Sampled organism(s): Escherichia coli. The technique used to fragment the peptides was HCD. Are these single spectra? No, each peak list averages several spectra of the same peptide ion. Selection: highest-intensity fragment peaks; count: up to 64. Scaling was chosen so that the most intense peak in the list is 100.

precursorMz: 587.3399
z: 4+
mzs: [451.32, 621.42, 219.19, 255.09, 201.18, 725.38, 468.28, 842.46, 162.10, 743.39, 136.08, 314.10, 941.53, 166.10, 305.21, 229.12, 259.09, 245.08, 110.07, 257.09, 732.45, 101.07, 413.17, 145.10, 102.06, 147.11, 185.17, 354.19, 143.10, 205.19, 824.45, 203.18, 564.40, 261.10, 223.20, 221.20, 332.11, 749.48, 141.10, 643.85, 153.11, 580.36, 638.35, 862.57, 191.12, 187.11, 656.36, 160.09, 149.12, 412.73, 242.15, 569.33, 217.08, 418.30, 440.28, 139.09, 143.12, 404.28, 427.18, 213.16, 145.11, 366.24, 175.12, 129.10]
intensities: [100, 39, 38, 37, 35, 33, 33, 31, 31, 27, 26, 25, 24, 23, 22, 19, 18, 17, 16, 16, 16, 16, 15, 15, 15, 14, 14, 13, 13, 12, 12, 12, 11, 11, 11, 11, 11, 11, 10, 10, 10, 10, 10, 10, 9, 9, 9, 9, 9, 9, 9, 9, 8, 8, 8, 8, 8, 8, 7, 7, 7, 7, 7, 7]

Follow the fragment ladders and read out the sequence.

The neutral mass is 2345.330 Da for the 4+ precursor at m/z 587.3399.

We read the y series from the C-terminus, starting from water plus a proton (19.018):
y1 451.32: +432.30 = K(+304.21)
y2 564.40: +113.08 = L/I
y3 621.42: +57.02 = G
y4 749.48: +128.06 = Q
y5 862.57: +113.09 = L/I
From: last y ion; to: whole peptide (MH+); difference: 1483.77 = a gap that this step does not resolve

b series read N-terminus first; origin at a proton (1.007):
b1 468.28: +467.27 = Y with the terminal +304.21
b2 569.33: +101.05 = T
b3 656.36: +87.03 = S
b4 743.39: +87.03 = S
b5 842.46: +99.07 = V
b6 941.53: +99.07 = V

The complement of y 862.57 lies 543.25 from b 941.53: a gap that this step does not resolve

Reading, N- to C-terminus: [iTRAQ8plex]-YTSSVV[gap 543.25]LQGLK[iTRAQ8plex] (unresolved stretches are given as masses). L stands for leucine or isoleucine, which have the same mass.

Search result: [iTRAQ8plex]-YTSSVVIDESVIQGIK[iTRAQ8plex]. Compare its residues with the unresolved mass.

543.25: IDESV, 543.254 by calculation
Calculated mass 2345.330 Da; observed 2345.330 Da.

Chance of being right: 99%
Assigned peaks:
451.32 y1+
564.40 y2+
621.42 y3+
749.48 y4+
862.57 y5+
468.28 b1+
569.33 b2+
656.36 b3+
743.39 b4+
842.46 b5+
941.53 b6+
732.45 y4-NH3+
580.36 y8-H2O++
638.35 b3-H2O+
725.38 b4-H2O+
824.45 b5-H2O+
440.28 a1+
314.10 internal-DES-H2O
332.11 internal-DES
101.07 imm. Q
102.06 imm. E
136.08 imm. Y
305.21 intact tag